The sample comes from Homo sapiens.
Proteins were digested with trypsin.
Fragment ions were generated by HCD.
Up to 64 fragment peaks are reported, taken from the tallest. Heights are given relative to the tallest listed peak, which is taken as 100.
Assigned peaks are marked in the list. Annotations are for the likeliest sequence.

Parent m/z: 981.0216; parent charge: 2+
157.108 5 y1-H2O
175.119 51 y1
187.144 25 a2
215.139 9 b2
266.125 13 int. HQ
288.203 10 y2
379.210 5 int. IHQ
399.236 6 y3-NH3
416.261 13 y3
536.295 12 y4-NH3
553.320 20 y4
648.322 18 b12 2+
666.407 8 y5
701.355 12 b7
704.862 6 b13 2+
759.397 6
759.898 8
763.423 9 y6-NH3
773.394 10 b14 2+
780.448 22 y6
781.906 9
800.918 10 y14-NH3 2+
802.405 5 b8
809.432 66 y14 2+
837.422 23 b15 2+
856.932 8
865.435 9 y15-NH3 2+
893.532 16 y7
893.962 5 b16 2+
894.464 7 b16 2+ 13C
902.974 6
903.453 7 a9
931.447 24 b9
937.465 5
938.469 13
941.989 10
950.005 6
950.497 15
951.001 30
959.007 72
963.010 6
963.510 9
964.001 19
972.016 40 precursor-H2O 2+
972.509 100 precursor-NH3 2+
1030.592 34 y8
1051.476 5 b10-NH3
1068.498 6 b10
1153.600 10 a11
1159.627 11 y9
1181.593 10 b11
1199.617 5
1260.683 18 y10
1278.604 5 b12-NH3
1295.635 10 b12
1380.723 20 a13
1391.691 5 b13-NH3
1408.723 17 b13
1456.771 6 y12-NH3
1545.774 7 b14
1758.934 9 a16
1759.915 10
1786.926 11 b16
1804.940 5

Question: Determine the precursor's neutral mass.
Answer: Applying (m/z − 1.00728) × 2 yields 1960.029 Da.

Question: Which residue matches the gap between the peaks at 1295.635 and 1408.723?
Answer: Spacing 113.088 -> leucine or isoleucine (L/I), residue mass 113.084.

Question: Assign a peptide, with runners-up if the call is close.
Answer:
#1 TIEGSGRTEHINIHQLR [firm]

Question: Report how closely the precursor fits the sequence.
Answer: Error in ppm: +2.4 (calculated m/z 981.0192).